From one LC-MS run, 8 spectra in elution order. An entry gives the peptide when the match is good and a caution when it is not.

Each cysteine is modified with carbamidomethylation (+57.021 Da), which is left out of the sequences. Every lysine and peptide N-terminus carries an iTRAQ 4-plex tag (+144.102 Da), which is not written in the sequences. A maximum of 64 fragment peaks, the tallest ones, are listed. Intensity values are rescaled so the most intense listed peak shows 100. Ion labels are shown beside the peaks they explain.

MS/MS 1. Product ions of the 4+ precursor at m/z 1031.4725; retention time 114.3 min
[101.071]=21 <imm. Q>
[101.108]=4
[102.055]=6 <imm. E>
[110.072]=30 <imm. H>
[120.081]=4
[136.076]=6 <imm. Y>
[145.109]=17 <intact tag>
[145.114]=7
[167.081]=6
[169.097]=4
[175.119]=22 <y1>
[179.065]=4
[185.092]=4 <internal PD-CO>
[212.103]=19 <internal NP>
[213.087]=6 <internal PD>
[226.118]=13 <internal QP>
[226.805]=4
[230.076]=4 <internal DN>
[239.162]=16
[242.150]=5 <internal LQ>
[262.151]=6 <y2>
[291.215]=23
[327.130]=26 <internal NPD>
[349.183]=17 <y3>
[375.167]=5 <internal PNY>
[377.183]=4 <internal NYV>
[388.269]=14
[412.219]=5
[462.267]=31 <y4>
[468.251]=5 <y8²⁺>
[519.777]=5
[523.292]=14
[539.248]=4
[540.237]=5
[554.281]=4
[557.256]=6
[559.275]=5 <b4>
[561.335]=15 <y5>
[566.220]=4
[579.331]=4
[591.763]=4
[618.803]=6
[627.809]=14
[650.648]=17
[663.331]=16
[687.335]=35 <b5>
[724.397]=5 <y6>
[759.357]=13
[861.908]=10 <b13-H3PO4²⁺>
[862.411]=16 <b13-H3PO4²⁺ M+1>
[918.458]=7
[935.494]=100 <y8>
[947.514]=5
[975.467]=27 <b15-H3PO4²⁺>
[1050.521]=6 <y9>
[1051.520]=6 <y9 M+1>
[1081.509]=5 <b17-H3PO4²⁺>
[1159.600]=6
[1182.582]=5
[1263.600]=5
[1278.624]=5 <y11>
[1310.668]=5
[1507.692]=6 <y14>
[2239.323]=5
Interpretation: HGGYQPS[Phospho]DEHKTDLNPDNLQGGDDLDPNYVLSSR picked at isotope +1, probability 0.45; HGGYQPSDEHKT[Phospho]DLNPDNLQGGDDLDPNYVLSSR picked at isotope +1, probability 0.30; HGGYQPS[Phospho]DEHKTDLNPDN[Deamidated]LQGGDDLDPNYVLSSR, probability 0.10
Species: Mus musculus

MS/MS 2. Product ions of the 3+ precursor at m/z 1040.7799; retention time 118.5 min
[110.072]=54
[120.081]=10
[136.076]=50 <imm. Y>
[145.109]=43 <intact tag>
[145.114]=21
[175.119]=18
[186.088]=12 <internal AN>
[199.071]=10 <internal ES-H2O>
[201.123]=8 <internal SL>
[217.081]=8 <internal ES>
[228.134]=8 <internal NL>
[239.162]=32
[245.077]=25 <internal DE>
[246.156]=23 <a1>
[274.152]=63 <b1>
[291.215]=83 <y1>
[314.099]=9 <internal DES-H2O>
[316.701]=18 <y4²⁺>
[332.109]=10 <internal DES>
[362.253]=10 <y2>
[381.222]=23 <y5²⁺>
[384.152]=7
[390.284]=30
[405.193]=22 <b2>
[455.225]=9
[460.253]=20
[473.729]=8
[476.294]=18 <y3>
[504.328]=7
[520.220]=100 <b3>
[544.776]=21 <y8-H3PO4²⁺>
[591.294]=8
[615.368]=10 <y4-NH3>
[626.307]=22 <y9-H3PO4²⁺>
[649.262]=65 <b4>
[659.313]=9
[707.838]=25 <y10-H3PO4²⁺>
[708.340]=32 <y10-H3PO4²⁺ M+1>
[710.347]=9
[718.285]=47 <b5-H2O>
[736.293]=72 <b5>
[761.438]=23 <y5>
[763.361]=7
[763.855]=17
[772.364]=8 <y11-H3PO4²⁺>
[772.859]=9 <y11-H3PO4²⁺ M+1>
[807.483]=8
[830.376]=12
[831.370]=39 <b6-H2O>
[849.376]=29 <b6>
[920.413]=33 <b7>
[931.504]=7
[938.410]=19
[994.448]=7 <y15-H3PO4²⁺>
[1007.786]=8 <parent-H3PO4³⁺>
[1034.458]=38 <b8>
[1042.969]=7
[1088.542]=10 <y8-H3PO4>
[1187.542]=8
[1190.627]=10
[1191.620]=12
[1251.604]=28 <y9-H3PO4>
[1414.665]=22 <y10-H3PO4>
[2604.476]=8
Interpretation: EMDESLANLSEDEYYS[Phospho]EEERNAK picked at isotope +1, probability 0.99
Species: Mus musculus

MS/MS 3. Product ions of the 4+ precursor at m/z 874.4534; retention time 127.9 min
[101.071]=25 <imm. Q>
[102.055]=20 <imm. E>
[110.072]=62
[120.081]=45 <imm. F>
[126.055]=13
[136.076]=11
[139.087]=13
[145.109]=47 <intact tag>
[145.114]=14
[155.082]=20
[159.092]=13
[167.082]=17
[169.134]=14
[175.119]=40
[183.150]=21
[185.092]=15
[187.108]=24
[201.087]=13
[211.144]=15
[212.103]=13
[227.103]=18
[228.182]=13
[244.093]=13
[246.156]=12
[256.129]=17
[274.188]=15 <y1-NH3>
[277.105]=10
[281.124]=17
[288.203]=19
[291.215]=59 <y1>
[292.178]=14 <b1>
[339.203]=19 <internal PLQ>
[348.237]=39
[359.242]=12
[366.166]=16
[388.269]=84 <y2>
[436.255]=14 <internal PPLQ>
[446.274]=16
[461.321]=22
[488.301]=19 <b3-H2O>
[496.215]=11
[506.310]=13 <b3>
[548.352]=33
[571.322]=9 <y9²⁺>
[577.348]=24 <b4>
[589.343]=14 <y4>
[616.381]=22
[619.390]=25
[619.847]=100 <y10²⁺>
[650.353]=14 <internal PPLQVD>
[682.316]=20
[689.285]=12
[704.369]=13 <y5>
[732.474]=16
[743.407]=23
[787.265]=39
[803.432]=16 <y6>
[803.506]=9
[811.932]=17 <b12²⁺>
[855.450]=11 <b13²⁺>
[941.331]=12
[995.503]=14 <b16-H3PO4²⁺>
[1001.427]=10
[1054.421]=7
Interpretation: FLTALSNEKQSDSPNS[Phospho]PAPPLQVDSNPK picked at isotope +1, probability 0.80

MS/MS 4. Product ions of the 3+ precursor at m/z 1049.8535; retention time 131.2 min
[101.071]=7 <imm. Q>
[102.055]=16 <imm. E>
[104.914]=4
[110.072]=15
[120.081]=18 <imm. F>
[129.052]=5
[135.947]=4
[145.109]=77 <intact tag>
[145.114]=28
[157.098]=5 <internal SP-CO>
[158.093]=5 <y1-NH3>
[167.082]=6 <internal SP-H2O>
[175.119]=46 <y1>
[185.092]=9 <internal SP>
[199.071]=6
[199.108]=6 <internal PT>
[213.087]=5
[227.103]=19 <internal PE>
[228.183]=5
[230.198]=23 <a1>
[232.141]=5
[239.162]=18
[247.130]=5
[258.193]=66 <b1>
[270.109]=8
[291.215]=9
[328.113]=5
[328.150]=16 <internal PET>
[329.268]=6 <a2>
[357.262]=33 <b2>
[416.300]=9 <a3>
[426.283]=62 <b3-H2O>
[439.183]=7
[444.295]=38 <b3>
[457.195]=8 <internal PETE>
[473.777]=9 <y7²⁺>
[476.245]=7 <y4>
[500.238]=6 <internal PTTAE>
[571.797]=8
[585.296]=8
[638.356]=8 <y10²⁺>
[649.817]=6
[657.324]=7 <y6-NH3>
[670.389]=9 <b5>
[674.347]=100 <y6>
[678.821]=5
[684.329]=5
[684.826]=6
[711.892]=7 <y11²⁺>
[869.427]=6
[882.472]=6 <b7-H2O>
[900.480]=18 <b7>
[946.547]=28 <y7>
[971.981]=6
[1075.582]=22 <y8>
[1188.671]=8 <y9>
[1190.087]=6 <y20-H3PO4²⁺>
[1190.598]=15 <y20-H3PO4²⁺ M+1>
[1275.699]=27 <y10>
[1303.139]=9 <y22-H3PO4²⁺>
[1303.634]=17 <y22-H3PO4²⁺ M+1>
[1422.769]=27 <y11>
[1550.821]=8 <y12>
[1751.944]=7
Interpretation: LVSPETEAS[Phospho]EESLQFSLEKPTTAER picked at isotope +1, probability 0.85; LVSPET[Phospho]EASEESLQFSLEKPTTAER picked at isotope +1, probability 0.05
Positional isomers that this scan does not fully resolve.

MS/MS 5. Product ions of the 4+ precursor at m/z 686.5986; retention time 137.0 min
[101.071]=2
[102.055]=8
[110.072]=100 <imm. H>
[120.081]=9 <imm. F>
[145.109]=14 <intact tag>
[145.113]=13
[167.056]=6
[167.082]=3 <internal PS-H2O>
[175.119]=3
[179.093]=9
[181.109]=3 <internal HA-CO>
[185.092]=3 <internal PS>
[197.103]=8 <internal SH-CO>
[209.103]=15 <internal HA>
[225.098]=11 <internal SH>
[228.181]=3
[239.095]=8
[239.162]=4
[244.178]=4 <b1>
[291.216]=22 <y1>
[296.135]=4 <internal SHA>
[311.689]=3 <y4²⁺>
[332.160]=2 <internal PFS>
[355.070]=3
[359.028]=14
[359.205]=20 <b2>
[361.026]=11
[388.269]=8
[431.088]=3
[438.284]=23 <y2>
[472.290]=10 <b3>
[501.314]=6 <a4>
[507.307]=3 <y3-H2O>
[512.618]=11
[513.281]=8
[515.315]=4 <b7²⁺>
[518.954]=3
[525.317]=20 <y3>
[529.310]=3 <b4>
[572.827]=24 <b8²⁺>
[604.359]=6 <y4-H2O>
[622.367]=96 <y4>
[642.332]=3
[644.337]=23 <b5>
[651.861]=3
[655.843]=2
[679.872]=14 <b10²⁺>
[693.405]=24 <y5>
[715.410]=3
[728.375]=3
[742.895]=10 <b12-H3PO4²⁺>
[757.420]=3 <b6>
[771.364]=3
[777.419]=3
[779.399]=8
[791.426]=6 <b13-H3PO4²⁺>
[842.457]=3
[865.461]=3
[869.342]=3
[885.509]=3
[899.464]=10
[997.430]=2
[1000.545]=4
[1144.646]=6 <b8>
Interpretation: VDLGDLKDVN[Deamidated]GS[Phospho]PFSHAPSFK, probability 0.90
Precursor error: +0.8 ppm
Species: Mus musculus

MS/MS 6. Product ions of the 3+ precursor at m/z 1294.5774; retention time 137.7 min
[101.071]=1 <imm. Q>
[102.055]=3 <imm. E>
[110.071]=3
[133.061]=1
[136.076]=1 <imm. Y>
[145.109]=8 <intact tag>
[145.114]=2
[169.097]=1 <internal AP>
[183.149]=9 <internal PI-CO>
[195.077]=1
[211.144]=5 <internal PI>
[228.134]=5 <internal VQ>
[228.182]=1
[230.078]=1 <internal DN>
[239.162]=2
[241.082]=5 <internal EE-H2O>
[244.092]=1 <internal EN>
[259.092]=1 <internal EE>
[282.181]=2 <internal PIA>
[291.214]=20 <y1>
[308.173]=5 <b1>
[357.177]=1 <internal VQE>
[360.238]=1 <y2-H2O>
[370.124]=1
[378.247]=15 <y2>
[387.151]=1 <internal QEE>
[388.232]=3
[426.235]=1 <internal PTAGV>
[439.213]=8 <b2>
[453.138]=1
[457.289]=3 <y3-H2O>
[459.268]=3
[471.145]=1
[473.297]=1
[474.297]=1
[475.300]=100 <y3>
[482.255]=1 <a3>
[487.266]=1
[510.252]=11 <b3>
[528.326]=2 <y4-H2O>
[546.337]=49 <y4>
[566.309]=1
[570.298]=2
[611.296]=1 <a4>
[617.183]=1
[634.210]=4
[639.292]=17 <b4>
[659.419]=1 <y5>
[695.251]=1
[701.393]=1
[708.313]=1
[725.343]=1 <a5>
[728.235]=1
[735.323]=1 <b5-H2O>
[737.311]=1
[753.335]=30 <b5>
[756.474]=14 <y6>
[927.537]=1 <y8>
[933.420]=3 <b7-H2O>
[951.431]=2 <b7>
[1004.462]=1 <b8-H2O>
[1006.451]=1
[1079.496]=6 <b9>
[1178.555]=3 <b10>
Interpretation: YMAENPTAGVVQEEEEDNLEYDS[Phospho]DGNPIAPSK picked at isotope +2, probability 0.65; YMAENPTAGVVQEEEEDNLEY[Phospho]DSDGNPIAPSK picked at isotope +2, probability 0.20
Positional isomers that this scan does not fully resolve.
Species: Mus musculus

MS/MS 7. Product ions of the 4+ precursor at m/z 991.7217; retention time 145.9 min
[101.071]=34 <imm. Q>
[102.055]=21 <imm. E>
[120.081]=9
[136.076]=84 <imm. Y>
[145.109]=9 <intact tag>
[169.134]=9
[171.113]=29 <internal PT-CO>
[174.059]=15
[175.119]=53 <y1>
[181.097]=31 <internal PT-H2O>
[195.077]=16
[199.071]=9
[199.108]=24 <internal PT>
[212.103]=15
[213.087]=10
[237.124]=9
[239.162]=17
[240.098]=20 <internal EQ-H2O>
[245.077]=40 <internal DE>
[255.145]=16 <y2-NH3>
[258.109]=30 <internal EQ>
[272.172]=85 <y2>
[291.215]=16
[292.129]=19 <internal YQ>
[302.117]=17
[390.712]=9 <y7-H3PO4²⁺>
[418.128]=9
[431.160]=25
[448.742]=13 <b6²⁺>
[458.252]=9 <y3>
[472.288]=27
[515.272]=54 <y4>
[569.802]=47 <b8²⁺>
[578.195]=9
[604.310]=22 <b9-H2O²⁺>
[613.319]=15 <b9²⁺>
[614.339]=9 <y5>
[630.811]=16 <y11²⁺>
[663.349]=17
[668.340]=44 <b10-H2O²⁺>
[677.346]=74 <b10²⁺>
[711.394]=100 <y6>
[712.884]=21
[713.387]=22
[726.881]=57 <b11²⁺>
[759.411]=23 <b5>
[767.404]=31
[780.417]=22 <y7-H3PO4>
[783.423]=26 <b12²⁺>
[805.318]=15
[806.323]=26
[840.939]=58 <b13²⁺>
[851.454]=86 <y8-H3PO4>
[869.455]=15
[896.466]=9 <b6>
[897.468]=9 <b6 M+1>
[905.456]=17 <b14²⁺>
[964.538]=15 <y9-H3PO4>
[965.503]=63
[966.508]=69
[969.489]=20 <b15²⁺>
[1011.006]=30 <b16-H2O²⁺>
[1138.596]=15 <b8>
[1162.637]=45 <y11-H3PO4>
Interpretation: TDRLEHLESQVLDEQTYQEDEPTIAS[Phospho]PVGWPR picked at isotope +1, probability 0.99
Species: Mus musculus

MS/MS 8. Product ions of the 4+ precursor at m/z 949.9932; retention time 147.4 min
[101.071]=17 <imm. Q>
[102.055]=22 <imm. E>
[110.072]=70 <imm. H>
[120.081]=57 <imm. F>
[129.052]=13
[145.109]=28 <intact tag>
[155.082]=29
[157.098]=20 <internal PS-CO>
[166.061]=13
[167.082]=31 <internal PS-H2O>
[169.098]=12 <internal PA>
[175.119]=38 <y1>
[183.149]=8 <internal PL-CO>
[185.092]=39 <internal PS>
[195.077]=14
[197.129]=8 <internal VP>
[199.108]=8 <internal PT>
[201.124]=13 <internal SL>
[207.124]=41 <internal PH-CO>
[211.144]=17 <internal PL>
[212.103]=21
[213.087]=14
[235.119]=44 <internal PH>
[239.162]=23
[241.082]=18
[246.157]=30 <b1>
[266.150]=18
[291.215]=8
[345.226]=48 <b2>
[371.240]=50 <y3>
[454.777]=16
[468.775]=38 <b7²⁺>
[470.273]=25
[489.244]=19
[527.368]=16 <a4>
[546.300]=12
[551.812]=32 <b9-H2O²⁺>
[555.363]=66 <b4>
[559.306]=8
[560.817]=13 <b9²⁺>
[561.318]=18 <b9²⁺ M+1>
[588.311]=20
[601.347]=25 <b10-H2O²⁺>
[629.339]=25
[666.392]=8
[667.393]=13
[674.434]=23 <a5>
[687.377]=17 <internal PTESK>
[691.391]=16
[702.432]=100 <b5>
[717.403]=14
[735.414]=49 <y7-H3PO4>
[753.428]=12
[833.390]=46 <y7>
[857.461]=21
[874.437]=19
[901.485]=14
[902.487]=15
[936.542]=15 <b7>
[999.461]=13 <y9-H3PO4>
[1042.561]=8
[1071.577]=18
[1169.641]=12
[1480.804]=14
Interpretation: TVPLFPHPSVPSLSPTESKPALQPS[Phospho]PPTS[Phospho]PVR picked at isotope +1, probability 0.65; TVPLFPHPS[Phospho]VPSLSPTESKPALQPSPPTS[Phospho]PVR picked at isotope +1, probability 0.10; TVPLFPHPSVPSLSPTESKPALQPS[Phospho]PPT[Phospho]SPVR picked at isotope +1, probability 0.05
Positional isomers that this scan does not fully resolve.
Species: Mus musculus

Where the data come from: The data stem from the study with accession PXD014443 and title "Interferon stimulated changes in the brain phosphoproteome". Organism: Mus musculus. Experimental condition: material: primary astrocytes; extract: singly phosphorylated peptides; fraction: 2. Peptides were produced with trypsin as the protease. Spectrometer: Q Exactive.